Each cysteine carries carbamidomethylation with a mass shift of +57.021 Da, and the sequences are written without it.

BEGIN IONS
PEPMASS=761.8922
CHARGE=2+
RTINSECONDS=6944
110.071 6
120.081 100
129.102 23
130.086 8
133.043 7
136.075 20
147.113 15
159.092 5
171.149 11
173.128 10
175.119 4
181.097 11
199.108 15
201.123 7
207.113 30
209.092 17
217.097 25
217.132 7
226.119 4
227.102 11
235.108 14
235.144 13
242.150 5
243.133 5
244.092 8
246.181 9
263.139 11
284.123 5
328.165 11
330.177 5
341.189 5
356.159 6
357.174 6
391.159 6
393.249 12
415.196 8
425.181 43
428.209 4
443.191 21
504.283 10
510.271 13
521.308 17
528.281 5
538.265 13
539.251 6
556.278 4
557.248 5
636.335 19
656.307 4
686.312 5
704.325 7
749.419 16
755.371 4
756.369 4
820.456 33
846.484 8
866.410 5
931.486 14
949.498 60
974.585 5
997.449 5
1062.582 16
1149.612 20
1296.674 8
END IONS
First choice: EPFSIEALDQFVK (prob. 0.99)
Modifications: none | Formula: C71H107N15O22 | Error: -1.1 ppm | Share of listed intensity explained: 67% | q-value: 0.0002 | Protein match: Xaa-Pro dipeptidase (GEV33_007111, A0A8J6HBC0) | Organism: Tenebrio molitor | Observed mass: 1521.770 Da
Fragment annotation: 120.081 [immonium F], 949.498 [y8], 820.456 [y7], 207.113 [int FS-28], 217.097 [int FS-18], 129.102 [y1-18], 443.191 [b4-18], 1149.612 [y10], 636.335 [y5], 521.308 [y4], 209.092 [b2-18], 1062.582 [y9], 749.419 [y6], 147.113 [y1], 199.108 [a2], 931.486 [y8-18], 235.108 [int FS], 393.249 [y3], 227.102 [b2], 173.128 [int SI-28], 504.283 [y4-17], 246.181 [y2], 130.086 [y1-17], 1296.674 [y11], 244.092 [int DQ], 201.123 [int SI], 357.174 [int LDQ], 356.159 [b3-18], 391.159 [int DQF], 243.133 [int IE], 556.278 [b5-18]

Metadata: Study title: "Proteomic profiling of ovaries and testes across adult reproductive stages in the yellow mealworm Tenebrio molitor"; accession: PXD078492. Species: Tenebrio molitor. Recorded for this sample: material: ovary; time: 1 days post-eclosion. Protease used: trypsin. Instrument: Q Exactive HF, HCD.